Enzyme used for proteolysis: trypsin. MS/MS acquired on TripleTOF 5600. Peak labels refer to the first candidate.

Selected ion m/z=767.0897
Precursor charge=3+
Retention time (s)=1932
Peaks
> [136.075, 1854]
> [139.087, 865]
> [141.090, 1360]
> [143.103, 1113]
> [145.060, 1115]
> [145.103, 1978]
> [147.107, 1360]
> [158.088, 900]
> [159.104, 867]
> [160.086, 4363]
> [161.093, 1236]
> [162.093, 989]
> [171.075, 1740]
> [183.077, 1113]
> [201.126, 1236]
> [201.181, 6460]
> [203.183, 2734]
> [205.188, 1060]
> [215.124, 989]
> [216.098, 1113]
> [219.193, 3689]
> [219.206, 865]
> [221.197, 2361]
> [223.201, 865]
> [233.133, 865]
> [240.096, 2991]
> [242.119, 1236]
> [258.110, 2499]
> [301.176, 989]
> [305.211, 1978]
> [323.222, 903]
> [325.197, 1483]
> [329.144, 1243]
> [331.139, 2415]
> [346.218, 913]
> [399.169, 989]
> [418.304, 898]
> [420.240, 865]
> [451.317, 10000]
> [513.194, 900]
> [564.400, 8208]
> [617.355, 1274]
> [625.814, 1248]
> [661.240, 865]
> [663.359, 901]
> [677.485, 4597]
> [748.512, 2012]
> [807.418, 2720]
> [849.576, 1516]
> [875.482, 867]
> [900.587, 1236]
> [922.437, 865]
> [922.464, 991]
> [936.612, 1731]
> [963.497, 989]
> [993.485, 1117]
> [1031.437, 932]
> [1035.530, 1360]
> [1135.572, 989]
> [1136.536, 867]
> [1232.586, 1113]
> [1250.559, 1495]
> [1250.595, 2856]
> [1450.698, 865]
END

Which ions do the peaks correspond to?
y1 +K[iTRAQ8plex]: 451.317
y2 +L: 564.400
y3 +I: 677.485
y4 +A: 748.512
y5 +T: 849.576
y6 +S: 936.612
b3 +[Acetyl]-ASG: 258.110
b4 +A: 329.144
b7 +DSK[iTRAQ8plex]: 963.497
b9 +GD: 1135.572
b10 +D: 1250.595
b12 +LS: 1450.698
b2-H2O: 183.077
b3-H2O: 240.096
b6-H2O: 513.194
b10-H2O: 1232.586
internal SGA: 216.098
intact tag: 305.211

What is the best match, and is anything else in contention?
[Acetyl]-ASGADSK[iTRAQ8plex]GDDLSTAILK[iTRAQ8plex] (confident, 99%)

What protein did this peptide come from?
Transitional endoplasmic reticulum ATPase (Vcp, Q01853), residues 2 to 18.

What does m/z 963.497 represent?
m/z 963.497 represents b7, namely the first 7 residues (ASGADSK), charge 1+.